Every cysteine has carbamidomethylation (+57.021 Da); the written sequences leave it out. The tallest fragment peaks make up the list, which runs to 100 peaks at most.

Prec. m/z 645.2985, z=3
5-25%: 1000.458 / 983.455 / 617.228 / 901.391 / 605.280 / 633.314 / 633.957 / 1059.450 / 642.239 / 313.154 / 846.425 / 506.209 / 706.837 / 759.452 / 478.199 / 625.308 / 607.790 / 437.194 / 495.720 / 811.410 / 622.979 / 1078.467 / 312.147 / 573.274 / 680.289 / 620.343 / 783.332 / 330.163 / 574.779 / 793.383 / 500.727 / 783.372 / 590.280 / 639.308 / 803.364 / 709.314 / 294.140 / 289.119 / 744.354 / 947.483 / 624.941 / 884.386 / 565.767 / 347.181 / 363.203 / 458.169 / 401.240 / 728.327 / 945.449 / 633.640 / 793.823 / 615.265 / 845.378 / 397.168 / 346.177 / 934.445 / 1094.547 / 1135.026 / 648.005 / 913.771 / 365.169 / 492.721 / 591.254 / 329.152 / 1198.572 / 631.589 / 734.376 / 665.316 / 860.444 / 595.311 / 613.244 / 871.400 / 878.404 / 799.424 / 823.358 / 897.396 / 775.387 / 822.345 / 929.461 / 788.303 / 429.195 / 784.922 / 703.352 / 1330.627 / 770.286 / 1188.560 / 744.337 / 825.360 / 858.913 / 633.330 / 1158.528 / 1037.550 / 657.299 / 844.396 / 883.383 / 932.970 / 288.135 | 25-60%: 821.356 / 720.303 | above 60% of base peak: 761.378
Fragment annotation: y7 821.356, y6 720.303, b8 1000.458, b7 901.391, y5 605.280, y4 506.209, b10(2+) 607.790, int(LTD) 330.163, b8(2+) 500.727, prec-18(3+) 639.308, y3 346.177, y8 934.445, y3-17 329.152, b11(2+) 665.316, b15-18(2+) 871.400, b14(2+) 823.358, b6 788.303, b6-18 770.286, b7-18 883.383
Call: EDCVHFLVLTDVCGNR, probability 99%
Theoretical neutral mass: 1932.8822 Da | Mass error: -4.4 ppm | Bonds covered: 9 of 15 | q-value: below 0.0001 | Source protein: DENN domain-containing protein 3 (DENND3, A2RUS2) | Position in protein: 59-74 | Residues the ladder does not order: E1-F6, N15-R16

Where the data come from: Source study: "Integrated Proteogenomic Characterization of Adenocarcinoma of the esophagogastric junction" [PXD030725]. Organism(s): Homo sapiens. Enzymatic digestion was performed using trypsin. MS/MS acquired on autoflex.